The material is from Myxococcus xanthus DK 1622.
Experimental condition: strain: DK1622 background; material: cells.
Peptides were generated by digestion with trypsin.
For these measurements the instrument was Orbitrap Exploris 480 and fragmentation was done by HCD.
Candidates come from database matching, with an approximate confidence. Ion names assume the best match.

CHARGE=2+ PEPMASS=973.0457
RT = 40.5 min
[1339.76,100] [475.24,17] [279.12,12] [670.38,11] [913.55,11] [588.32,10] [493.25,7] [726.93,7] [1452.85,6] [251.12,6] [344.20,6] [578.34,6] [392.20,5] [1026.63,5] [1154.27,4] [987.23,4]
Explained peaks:
a2: 251.12
b2: 279.12
b3: 392.20
b4-H2O: 475.24
b4: 493.25
b5-H2O: 588.32
y13++: 670.38
y14++: 726.93
y9: 913.55
y10: 1026.63
y13: 1339.76
y14: 1452.85
Rank 1: FMLTLPTDLGSSPVLVVR - highly likely
Chemical formula: C89H149N21O25S
Precursor error: +0.7 ppm
Bonds covered: 6 of 17
Source protein: histidine kinase (MXAN_6029, Q1CZK9)
Order not fixed by the main ion series: F1-M2, P6-D8, G10-R18